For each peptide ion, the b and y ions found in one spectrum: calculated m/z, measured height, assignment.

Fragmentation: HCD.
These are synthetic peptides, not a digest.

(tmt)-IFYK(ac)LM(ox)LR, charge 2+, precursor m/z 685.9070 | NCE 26
175.119|3301 = y1+,
288.203|600 = y2+,
343.254|10000 = b1+,
412.249|1200 = b4++,
435.238|500 = y3+,
468.791|1400 = b5++,
490.323|2100 = b2+,
542.309|2000 = b6++,
548.323|400 = y4+,
718.428|600 = y5+,
823.492|1700 = b4+,
881.491|1100 = y6+,
936.576|1500 = b5+,
1028.560|3301 = y7+,
1083.611|800 = b6+,
1196.695|800 = b7+

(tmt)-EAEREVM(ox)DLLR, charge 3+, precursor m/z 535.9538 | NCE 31
175.119|5000 = y1+,
358.200|1250 = b4++,
401.287|6250 = y3+,
516.314|1250 = y4+,
559.292|1250 = b3+,
603.287|10000 = b8++,
659.829|3750 = b9++,
716.371|3750 = b10++

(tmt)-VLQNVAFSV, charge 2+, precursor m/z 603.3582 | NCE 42
118.086|600 = y1+,
205.118|2400 = y2+,
329.239|2600 = b1+,
442.323|3301 = b2+,
570.381|4800 = b3+,
684.424|10000 = b4+,
783.493|2400 = b5+,
854.530|1500 = b6+

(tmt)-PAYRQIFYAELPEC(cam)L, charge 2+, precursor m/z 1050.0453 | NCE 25
292.133|2700 = y2+,
398.260|200 = b2+,
421.175|200 = y3+,
518.228|10000 = y4+,
631.312|1700 = y5+,
634.853|400 = b8++,
670.372|300 = b9++,
734.893|3899 = b10++,
791.435|6099 = b11++,
831.392|300 = y7+,
839.961|500 = b12++,
845.483|200 = b5+,
904.483|2300 = b13++,
958.567|600 = b6+,
984.498|2200 = b14++,
1105.636|500 = b7+,
1268.699|600 = b8+,
1339.736|500 = b9+,
1468.779|1801 = b10+,
1581.863|3899 = b11+

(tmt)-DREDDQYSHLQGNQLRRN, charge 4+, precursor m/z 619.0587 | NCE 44
133.061|500 = y1+,
251.153|2400 = b2++,
289.162|800 = y2+,
315.674|900 = b3++,
343.706|100 = y5++,
345.197|1700 = b1+,
373.188|6899 = b4++,
412.562|100 = y10+++,
429.239|300 = y7++,
430.701|10000 = b5++,
459.207|300 = b9+++,
493.268|700 = y8++,
494.730|3601 = b6++,
501.298|100 = b2+,
539.588|300 = b11+++,
549.810|800 = y9++,
576.262|2000 = b7++,
615.298|400 = y15+++,
618.339|400 = y10++,
619.778|3301 = b8++,
630.341|100 = b3+,
661.855|500 = y11++,
688.307|900 = b9++,
710.346|100 = y17+++,
743.387|300 = y12++,
745.368|600 = b4+,
807.416|300 = y13++,
857.470|200 = y7+,
860.395|1000 = b5+,
988.453|300 = b6+,
1151.517|100 = b7+,
1238.549|300 = b8+

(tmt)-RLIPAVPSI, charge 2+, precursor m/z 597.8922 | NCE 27
219.134|500 = y2+,
316.187|10000 = y3+,
390.768|300 = b5++,
415.255|300 = y4+,
440.303|3101 = b6++,
488.829|1400 = b7++,
532.345|1700 = b8++,
583.345|600 = y6+,
612.439|900 = b3+,
780.529|400 = b5+,
879.598|5898 = b6+

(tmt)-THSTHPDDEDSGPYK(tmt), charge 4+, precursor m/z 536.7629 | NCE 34
270.173|300 = y2++,
318.700|9502 = y3++,
347.210|1300 = y4++,
374.179|400 = b8+++,
376.276|8599 = y1+,
397.211|600 = b5++,
417.193|500 = b9+++,
455.535|800 = b10+++,
484.546|500 = b11+++,
503.251|1200 = b7++,
503.553|200 = b12+++,
539.339|10000 = y2+,
560.765|2800 = b8++,
625.286|1801 = b9++,
636.392|3301 = y3+,
656.357|200 = b4+,
682.799|3999 = b10++,
693.413|400 = y4+,
726.315|1500 = b11++,
754.826|8501 = b12++,
793.415|2100 = b5+

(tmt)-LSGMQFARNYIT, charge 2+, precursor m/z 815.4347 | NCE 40
120.066|400 = y1+,
233.150|400 = y2+,
343.254|6201 = b1+,
430.286|2500 = b2+,
487.308|4600 = b3+,
560.810|2900 = b8++,
617.832|2200 = b9++,
618.348|6201 = b4+,
666.357|400 = y5+,
699.364|2000 = b10++,
737.394|500 = y6+,
746.407|10000 = b5+,
755.906|900 = b11++,
884.462|500 = y7+,
893.475|3601 = b6+,
964.512|2300 = b7+,
1012.521|400 = y8+,
1200.583|800 = y10+,
1287.615|2600 = y11+

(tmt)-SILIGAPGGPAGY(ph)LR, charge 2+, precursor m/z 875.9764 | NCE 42
175.119|3501 = y1+,
288.203|700 = y2+,
317.202|10000 = b1+,
430.286|9800 = b2+,
484.223|100 = y9++,
531.233|200 = y3+,
543.370|8799 = b3+,
588.254|700 = y4+,
656.454|2500 = b4+,
659.291|200 = y5+,
713.476|4099 = b5+,
756.344|1100 = y6+,
784.513|2200 = b6+,
813.365|800 = y7+,
870.387|1200 = y8+,
938.587|200 = b8+,
967.440|2700 = y9+,
995.609|500 = b9+,
1038.477|200 = y10+,
1095.498|1600 = y11+,
1208.582|800 = y12+,
1321.666|500 = y13+